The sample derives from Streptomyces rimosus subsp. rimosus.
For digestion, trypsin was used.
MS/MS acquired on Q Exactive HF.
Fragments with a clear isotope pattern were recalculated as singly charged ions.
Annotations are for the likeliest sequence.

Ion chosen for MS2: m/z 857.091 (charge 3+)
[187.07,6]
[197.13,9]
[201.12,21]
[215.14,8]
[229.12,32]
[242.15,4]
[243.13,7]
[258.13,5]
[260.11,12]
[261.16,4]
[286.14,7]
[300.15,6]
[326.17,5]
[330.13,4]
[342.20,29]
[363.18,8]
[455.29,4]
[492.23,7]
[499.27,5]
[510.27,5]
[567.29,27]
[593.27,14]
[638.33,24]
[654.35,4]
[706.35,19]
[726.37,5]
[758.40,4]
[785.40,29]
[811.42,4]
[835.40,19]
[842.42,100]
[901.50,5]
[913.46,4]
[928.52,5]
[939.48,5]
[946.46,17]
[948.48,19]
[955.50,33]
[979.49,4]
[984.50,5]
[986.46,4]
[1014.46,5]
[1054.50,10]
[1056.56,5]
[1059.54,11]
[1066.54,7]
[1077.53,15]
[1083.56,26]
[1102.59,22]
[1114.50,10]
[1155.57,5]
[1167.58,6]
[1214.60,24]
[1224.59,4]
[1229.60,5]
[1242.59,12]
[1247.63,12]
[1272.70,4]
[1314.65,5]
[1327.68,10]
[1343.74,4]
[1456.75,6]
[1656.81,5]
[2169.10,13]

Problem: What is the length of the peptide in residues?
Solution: The peptide is 24 residues long.

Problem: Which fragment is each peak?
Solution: 510.27 [y(4)] | 567.29 [y(5) +G] | 638.33 [y(6) +A] | 842.42 [y(8) +GF] | 955.50 [y(9) +L] | 1083.56 [y(10) +Q] | 1214.60 [y(11) +M] | 1327.68 [y(12) +I] | 1656.81 [y(15) +AEE] | 229.12 [b(2) +DL] | 342.20 [b(3) +L] | 455.29 [b(4) +L] | 913.46 [b(9)] | 984.50 [b(10) +A] | 1242.59 [b(12) +EE] | 1066.54 [y(10)-NH3] | 1224.59 [b(12)-H2O] | 201.12 [a(2)] | 215.14 [int(EI-CO)] | 242.15 [int(QL)] | 243.13 [int(EI)] | 260.11 [int(MQ)] | 330.13 [int(AEE)]

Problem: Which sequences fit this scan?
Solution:
1) DLLLDSGAQAEEIMQLGFAGSTFR (prob. 99%)

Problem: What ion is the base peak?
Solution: The signal at m/z 842.42 corresponds to y(8), namely the last 8 residues (GFAGSTFR), charge 1+.

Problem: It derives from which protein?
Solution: ATP phosphoribosyltransferase (hisG, A0ABY3ZBY5), residues 70 to 93.

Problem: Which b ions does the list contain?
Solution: b2, b3, b4, b9, b10 and b12.